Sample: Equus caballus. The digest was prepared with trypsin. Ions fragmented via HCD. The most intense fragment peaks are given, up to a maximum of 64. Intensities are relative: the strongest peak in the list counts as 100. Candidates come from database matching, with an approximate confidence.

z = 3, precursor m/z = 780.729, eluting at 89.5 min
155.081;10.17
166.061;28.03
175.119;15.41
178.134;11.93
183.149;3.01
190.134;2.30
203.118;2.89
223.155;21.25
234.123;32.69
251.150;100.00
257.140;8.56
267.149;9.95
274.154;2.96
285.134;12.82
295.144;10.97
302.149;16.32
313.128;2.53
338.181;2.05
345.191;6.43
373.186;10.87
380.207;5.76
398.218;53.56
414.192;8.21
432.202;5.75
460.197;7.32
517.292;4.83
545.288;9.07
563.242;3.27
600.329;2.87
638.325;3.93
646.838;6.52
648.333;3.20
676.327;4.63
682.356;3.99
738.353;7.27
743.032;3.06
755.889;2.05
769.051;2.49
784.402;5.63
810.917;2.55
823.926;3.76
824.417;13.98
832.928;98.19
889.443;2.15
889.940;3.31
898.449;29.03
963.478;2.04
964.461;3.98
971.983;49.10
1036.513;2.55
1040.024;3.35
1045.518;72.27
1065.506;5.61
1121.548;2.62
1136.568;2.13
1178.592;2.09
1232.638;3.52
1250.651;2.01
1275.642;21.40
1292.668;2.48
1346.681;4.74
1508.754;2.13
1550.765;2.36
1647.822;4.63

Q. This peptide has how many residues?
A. 20 amino acid residues.

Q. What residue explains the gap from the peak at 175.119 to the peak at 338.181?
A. Measured gap 163.062 versus residue mass 163.063: a match to tyrosine (Y).

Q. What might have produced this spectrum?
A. LHFFMPGFAPLTSRGSQQYR
Conf.: 99%
Also possible: none

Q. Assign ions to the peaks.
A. y1 at 175.119; y2 at 338.181; y6 at 738.353; y11 at 1292.668; y11++ at 646.838; y12++ at 682.356; y13++ at 755.889; y14++ at 784.402; y15++ at 832.928; y16++ at 898.449; y17++ at 971.983; y18++ at 1045.518; y19+++ at 743.032; b2 at 251.150; b3 at 398.218; b4 at 545.288; b5 at 676.327; y8-H2O at 963.478; y8-NH3 at 964.461; y9-NH3 at 1065.506; y10-NH3 at 1178.592; y11-NH3 at 1275.642; y11-NH3++ at 638.325; y12-NH3 at 1346.681; y14-NH3 at 1550.765; y15-NH3 at 1647.822; y15-H2O++ at 823.926; y15-NH3++ at 824.417; y16-H2O++ at 889.443; y16-NH3++ at 889.940; y18-H2O++ at 1036.513; b3-H2O at 380.207; a2 at 223.155; a4 at 517.292; a5 at 648.333; int. PG at 155.081; int. HF-CO at 257.140; int. FF-CO at 267.149; int. HF at 285.134; int. FF at 295.144; int. PGF at 302.149; int. PGFA at 373.186; int. HFF at 432.202; int. HFFM at 563.242